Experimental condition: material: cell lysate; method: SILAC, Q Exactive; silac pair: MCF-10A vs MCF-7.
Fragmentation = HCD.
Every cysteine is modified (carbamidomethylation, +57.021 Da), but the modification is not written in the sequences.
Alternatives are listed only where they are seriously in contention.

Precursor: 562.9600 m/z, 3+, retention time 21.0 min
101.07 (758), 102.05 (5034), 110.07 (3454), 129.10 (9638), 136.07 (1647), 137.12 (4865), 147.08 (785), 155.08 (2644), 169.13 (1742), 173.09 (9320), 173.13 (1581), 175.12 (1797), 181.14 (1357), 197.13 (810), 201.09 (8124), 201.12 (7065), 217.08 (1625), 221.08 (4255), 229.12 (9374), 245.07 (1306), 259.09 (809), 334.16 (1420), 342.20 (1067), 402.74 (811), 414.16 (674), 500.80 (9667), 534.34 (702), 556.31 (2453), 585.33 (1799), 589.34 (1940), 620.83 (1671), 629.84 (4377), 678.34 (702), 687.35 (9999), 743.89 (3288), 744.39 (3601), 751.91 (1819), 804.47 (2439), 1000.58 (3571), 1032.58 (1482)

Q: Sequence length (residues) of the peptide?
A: Length: 15 residues.

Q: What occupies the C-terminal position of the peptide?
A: That is arginine (R).

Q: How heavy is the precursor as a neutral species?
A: 1685.858 Da, found by subtracting 1.00728 from the m/z and multiplying the difference by 3.

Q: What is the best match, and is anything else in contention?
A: AEIDEEPVSKAKQSR
Estimated probability: 99%

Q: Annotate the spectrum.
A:
  101.07 Imm-Q
  102.05 Imm-E
  169.13 internal-PV-CO
  173.09 a2
  175.12 y1
  197.13 internal-PV
  201.09 b2
  201.12 internal-ID-CO
  217.08 internal-DE-CO
  229.12 internal-ID
  245.07 internal-DE
  259.09 internal-EE
  402.74 y7++
  500.80 y9++
  556.31 y10-H2O++
  589.34 y5
  620.83 y11-H2O++
  629.84 y11++
  678.34 y12-H2O++
  687.35 y12++
  743.89 y13++
  744.39 y13++ M+1
  804.47 y7
  1000.58 y9

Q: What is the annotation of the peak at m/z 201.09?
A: m/z 201.09 is assigned as b2, that is, the first 2 residues (AE), charge 1+.

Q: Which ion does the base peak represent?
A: The ion y12++ gives the peak at m/z 687.35; it corresponds to the last 12 residues (DEEPVSKAKQSR), charge 2+.

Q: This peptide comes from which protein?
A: Nascent polypeptide-associated complex subunit alpha (NACA, Q13765), residues 57 to 71.